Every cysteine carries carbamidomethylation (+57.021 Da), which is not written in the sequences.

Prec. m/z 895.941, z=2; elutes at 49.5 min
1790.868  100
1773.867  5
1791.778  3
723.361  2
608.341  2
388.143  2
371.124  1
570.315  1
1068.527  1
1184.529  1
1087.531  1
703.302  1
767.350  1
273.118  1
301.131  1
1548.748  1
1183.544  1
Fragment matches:
mz,ion
608.341,y6
723.361,y7
1548.748,y14
1068.527,b9
1183.544,b10
Proposed sequence: KNQQATFSYN[Deamidated]GFSGIK
Assignment confidence: 60%
Precursor neutral mass: 1789.867 Da

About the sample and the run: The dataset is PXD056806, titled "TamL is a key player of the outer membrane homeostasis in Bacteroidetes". The sample under study is from Flavobacterium johnsoniae. Experimental condition: medium: CYE medium. Proteins were digested with trypsin. MS instrument: timsTOF Pro.